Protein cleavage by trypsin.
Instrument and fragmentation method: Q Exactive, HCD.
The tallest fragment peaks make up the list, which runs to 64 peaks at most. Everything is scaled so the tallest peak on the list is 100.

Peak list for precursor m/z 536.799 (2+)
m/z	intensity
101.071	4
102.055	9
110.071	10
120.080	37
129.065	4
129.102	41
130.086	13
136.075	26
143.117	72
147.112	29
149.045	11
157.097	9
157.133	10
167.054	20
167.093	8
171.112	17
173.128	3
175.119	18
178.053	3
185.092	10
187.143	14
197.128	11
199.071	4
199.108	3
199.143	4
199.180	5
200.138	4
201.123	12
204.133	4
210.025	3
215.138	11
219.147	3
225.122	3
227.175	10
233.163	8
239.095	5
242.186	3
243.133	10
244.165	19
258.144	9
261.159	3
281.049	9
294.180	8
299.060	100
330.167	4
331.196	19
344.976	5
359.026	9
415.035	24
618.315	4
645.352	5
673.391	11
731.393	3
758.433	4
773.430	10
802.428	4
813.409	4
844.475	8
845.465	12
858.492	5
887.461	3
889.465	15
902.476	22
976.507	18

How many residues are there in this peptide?
Peptide length = 10 residues.

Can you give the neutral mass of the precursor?
The calculation (m/z − 1.00728) × 2 returns 1071.583 Da.

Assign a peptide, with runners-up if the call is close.
GIESLEISPK
Match probability: 99%

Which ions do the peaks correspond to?
y1 +K 147.112, y2 +P 244.165, y3 +S 331.196, y7 773.430, y8 +E 902.476, b2 +GI 171.112, y1-H2O 129.102, y1-NH3 130.086, a2 143.117, internal-IES 330.167, immonium E 102.055